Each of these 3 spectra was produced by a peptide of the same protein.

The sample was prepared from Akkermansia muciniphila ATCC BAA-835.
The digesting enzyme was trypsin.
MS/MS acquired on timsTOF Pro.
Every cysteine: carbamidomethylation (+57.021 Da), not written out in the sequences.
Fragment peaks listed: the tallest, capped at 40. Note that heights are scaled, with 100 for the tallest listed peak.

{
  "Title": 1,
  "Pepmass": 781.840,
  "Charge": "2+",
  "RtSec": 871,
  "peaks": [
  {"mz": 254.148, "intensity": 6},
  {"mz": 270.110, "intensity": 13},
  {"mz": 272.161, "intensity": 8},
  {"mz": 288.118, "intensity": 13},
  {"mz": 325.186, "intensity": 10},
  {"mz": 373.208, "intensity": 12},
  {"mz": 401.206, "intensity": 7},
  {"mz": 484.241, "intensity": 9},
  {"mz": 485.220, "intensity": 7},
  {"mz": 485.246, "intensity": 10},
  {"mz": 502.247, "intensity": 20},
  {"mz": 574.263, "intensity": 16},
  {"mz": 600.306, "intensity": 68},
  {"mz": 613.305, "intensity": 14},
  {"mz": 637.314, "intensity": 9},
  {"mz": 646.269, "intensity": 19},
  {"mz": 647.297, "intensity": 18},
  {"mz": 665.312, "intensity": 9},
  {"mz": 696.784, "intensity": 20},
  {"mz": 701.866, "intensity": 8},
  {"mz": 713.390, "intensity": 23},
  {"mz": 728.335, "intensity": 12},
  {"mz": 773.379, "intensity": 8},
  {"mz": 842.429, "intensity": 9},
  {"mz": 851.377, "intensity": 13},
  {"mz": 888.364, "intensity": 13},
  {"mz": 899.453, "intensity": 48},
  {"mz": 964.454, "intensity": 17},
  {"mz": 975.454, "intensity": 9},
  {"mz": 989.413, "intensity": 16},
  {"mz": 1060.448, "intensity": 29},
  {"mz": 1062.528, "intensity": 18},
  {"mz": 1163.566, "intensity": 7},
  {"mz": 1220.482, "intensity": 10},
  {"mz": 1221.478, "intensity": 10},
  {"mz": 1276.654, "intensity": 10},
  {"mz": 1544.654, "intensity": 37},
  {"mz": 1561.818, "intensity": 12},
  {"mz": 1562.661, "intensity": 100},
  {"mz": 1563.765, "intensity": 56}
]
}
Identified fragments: b3-H2O+ = 254.15, b3+ = 272.16, b4-H2O+ = 325.19, b5-H2O+ = 485.22, y3+ = 485.25, b6+ = 574.26, y5+ = 613.31, y11++ = 646.27, y12++ = 696.78, y6+ = 728.34, y7+ = 888.36, y8+ = 989.41, y9+ = 1060.45, y10+ = 1220.48, y10+ M+1 = 1221.48, parent+ = 1562.66
Sequences that fit: {"GLTACATCDGAFYR": "99%"}

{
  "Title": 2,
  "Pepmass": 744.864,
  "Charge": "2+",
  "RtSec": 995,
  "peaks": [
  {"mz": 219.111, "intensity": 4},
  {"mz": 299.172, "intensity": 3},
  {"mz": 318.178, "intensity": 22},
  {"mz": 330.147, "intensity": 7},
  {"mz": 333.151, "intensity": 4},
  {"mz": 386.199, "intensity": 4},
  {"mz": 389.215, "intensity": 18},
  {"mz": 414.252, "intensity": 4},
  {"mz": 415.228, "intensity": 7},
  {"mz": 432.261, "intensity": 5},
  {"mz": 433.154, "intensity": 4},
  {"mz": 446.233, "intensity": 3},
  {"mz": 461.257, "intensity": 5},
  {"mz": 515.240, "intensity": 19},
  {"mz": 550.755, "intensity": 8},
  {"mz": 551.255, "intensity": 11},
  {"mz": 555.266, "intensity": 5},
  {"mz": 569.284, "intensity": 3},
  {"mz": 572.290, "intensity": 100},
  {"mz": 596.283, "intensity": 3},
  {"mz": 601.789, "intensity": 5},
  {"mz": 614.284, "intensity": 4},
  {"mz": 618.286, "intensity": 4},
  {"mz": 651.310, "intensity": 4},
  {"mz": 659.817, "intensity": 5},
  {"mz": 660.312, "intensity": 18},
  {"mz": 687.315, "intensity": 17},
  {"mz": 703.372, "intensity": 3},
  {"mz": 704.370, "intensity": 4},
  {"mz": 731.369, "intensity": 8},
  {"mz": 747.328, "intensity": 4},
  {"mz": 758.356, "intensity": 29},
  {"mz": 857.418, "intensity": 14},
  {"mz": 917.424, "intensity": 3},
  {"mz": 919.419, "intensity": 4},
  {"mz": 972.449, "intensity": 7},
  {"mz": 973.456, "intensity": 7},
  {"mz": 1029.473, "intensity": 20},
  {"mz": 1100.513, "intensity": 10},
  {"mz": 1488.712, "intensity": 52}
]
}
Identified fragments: int FA = 219.11, b3+ = 318.18, b4+ = 389.22, y9++ = 515.24, y10++ = 550.76, y4-NH3+ = 555.27, y4+ = 572.29, b7-H2O+ = 614.28, y12-NH3++ = 651.31, y12++ = 659.82, y5+ = 687.32, a8+ = 703.37, b8+ = 731.37, y6+ = 758.36, y7+ = 857.42, b10+ = 917.42, y8+ = 972.45, y8+ M+1 = 973.46, y9+ = 1029.47, y10+ = 1100.51, parent+ = 1488.71
Sequences that fit: {"GLFAAGDVADPHYR": "99%"}

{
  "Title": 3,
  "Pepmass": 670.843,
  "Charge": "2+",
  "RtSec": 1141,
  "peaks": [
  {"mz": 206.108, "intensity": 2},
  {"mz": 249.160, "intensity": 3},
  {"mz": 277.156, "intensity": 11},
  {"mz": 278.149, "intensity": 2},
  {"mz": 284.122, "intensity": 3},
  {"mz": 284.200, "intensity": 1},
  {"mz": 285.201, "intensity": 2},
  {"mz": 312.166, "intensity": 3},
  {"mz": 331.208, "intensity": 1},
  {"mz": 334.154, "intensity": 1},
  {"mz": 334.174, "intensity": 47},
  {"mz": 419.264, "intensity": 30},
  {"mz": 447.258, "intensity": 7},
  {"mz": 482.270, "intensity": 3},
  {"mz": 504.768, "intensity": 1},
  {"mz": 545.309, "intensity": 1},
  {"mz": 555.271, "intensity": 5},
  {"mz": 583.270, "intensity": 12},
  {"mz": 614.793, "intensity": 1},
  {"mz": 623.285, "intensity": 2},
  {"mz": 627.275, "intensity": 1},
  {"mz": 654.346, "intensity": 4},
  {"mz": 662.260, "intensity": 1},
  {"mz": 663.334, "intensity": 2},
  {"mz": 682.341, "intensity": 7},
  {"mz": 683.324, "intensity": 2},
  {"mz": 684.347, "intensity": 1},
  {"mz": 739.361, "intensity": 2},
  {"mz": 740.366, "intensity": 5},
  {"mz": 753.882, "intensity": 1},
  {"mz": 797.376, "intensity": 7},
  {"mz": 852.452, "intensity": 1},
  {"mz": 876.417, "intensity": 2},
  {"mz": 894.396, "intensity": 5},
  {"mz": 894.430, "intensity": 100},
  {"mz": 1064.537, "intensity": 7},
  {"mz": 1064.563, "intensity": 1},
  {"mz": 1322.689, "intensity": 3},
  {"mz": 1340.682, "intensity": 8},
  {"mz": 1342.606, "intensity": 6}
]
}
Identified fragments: a2+ = 249.16, b2+ = 277.16, int PGE = 284.12, y3+ = 312.17, b3+ = 334.17, a4+ = 419.26, b4+ = 447.26, y5+ = 482.27, int PGEEGL = 583.27, y8+ = 797.38, y9-H2O+ = 876.42, y9+ = 894.43, y11+ = 1064.54, parent+ = 1340.68
Sequences that fit: {"YLGIPGEEGLVGH": "99%"}

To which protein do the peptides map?
Thioredoxin reductase (Amuc_1269, B2URK9).

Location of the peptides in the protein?
YLGIPGEEGLVGH (117-129), GLTACATCDGAFYR (130-143), GLFAAGDVADPHYR (273-286).

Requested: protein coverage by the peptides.
41 out of 309 residues (13%).